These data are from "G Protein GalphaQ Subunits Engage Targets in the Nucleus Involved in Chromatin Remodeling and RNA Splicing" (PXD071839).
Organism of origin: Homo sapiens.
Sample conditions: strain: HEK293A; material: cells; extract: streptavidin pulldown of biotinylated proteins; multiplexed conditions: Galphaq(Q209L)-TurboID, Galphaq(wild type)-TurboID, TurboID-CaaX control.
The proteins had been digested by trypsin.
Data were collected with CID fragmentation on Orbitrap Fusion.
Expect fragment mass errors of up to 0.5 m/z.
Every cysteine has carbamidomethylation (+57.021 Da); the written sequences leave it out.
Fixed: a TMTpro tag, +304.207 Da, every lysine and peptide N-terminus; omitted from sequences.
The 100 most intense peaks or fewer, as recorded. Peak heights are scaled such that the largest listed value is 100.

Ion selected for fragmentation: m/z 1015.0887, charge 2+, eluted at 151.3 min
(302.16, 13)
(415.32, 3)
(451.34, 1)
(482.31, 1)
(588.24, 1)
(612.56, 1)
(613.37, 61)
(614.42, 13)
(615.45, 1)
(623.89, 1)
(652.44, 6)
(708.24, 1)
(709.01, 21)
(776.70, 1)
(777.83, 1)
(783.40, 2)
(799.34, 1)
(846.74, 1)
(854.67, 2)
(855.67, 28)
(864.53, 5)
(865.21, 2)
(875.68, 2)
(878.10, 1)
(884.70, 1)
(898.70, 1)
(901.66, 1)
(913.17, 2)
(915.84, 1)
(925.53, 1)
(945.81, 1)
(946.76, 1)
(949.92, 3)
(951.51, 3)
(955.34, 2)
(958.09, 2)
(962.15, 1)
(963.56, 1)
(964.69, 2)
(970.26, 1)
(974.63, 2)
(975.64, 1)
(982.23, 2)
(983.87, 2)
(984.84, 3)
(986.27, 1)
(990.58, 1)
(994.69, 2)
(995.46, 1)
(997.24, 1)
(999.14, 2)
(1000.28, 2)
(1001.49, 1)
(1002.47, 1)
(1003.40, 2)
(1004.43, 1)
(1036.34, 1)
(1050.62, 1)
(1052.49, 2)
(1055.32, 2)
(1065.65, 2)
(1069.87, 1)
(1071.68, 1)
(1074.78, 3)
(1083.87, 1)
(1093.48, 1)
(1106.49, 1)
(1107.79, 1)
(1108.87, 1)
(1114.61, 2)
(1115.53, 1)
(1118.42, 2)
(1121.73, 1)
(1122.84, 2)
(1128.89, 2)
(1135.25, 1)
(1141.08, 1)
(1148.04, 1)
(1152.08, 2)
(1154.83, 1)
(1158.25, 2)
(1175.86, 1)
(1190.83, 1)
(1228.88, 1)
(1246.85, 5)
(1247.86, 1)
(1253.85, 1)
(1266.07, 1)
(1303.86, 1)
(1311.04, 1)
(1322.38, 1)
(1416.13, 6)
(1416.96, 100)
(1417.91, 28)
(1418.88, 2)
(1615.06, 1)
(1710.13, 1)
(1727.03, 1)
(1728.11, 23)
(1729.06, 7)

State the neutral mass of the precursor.
2028.163 Da, which is the difference m/z − 1.00728 multiplied by 2.

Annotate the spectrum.
302.16 y2, 415.32 y3, 613.37 y5, 875.68 b6, 1074.78 b8, 1246.85 b10, 1416.96 b12, 1728.11 b15, 614.42 y5 iso1, 1247.86 b10 iso1, 1417.91 b12 iso1, 1729.06 b15 iso1

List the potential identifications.
IASSIVAQTAGIPTLPW, almost certain, 99%